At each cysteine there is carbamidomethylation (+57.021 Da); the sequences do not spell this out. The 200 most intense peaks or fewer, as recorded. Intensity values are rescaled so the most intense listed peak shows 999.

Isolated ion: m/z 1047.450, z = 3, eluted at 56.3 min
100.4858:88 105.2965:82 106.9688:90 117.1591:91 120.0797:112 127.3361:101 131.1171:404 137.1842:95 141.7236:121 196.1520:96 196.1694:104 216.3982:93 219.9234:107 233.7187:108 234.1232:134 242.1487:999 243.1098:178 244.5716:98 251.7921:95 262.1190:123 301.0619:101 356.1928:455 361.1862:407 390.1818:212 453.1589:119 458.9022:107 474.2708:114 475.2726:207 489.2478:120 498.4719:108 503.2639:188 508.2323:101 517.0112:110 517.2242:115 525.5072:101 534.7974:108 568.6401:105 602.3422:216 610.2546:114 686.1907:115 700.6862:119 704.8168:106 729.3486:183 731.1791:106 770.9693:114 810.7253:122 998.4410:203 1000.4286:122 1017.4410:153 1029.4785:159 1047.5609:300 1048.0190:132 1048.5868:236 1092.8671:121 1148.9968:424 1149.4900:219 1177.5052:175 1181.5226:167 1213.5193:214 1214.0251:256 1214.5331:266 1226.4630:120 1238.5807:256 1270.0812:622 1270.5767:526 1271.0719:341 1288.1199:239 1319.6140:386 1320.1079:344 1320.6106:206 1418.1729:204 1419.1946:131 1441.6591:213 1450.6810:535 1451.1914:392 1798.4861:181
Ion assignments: imm. F 120.08; b2 242.15; b3 356.19; b4 503.26
Suggested sequence: IQNFVLEWDEGKGNGEFCQCYM(ox)GSQK
Confidence: 60%
Alternative assignments: something else (prob. 40%)

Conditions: Species sampled: Homo sapiens. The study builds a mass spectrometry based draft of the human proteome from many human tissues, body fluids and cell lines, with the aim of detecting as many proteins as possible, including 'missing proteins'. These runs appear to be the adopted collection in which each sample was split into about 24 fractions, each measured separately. Cleaved with trypsin. MS/MS fragmentation: HCD.